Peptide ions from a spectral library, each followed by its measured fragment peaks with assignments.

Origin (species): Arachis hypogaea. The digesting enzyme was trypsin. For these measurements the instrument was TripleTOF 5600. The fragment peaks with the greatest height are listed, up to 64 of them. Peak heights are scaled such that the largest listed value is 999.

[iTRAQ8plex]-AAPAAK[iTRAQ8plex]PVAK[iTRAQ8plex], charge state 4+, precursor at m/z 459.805
110.069 288
129.099 107
136.073 121
139.084 121
141.087 158
141.096 199
143.100 288
145.093 99
145.104 349
147.106 337
153.106 385
157.093 121
159.102 109
160.086 109
161.106 170
163.109 131
165.115 110
169.092 220
169.131 436
170.091 102
175.112 129
188.150 102
197.127 132
201.181 920
203.180 208
205.190 131
219.190 840
221.195 182
229.120 156
240.134 131 APA internal
304.223 158
305.210 785 cleaved tag
323.220 292
362.236 183
364.211 185
376.249 999 b1
376.265 169
388.279 186
388.293 155
419.257 165
419.293 221 a2
447.280 833 b2
447.304 459
451.321 538 y1
504.340 147 y2-H2O
522.354 705 y2
532.334 138
544.347 144 b3
559.854 288 b6^2
562.345 90
575.377 111 AAK[iTRAQ8plex] internal
587.384 114
615.354 129
615.392 179
616.376 122
619.407 87
621.412 121 y3
621.445 140
672.431 92 PAAK[iTRAQ8plex] internal
686.427 95 b5
703.445 167
718.462 358
718.473 168 y4
718.496 307
How sure: secure, 99%

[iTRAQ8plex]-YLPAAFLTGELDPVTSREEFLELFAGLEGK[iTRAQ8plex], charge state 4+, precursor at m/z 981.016
136.070 100
143.096 132
201.182 235
215.134 110
219.194 201
233.160 121
243.133 166 EL internal
259.092 144 EE internal
276.128 144
300.156 110 GEL internal
401.194 100
440.278 122 a1
451.309 256
468.263 154
468.281 434 b1
508.345 999 y2
516.232 148
553.365 144 a2
581.349 501
581.369 412 b2
591.328 172
610.867 100
637.380 367 y3
637.414 156
749.461 100 b4
750.464 306 y4
799.404 176
807.461 222
807.491 324 y5
807.515 546
820.491 335 b5
820.531 133
878.527 180 y6
878.555 225
891.424 113
967.541 188
967.545 201 b6
967.590 315
968.521 110
992.504 102
1025.582 99 y7
1025.641 133
1080.641 145 b7
1080.696 133
1161.616 100
1181.686 111 b8
1188.567 156
1188.613 210 b19-H2O^2
1188.673 111
1197.624 100 b19^2
1198.159 151
1221.634 111
1238.710 208 b9
1271.667 200
1302.692 131
1303.641 183
1392.273 289
1392.699 103
1392.744 277
1392.801 110
1448.745 122 b23^2
1448.808 155
1449.783 102
2326.282 327 y18
How sure: secure, 99%